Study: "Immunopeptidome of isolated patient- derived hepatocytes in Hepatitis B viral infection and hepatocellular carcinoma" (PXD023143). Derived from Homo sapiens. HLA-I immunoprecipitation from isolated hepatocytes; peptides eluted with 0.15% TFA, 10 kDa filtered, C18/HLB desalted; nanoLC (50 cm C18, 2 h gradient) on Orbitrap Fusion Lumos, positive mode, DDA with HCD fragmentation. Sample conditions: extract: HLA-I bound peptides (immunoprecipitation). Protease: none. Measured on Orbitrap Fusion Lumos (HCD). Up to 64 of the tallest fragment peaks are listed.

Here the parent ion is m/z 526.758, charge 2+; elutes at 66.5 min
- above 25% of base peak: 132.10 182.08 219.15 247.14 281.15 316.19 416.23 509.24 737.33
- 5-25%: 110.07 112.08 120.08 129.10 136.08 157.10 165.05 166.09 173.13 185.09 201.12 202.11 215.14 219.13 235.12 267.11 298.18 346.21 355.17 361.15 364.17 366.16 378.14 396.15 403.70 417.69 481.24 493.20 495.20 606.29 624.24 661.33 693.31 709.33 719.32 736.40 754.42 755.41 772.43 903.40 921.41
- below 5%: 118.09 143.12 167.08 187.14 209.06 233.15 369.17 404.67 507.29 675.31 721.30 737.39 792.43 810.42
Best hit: MPHEELPSL
Certainty: 0.99
Other possibilities: none
Modifications: none; Molecular formula: C46H73N11O15S; Calculated monoisotopic mass: 1051.5008 Da; Share of listed intensity explained: 45%; Bonds covered: 6 of 8; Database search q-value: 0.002; From protein: Ras GTPase-activating-like protein IQGAP2 (IQGAP2, Q13576); Taxon: Homo sapiens; Observed mass: 1051.501 Da; Order not fixed by the main ion series: M1-H3
Fragment ions: 737.33: b6; 316.19: y3; 509.24: internal HEEL; 132.10: y1; 709.33: a6; 624.24: b5; 606.29: internal PHEEL; 921.41: b8; 903.40: b8-H2O; 396.15: internal HEE; 298.18: y3-H2O; 219.13: y2; 403.70: y7-H2O²⁺; 110.07: imm. H; 719.32: b6-H2O; 493.20: internal PHEE; 417.69: b7²⁺; 201.12: y2-H2O; 378.14: internal HEE-H2O; 366.16: b3; 495.20: b4; 369.17: b6²⁺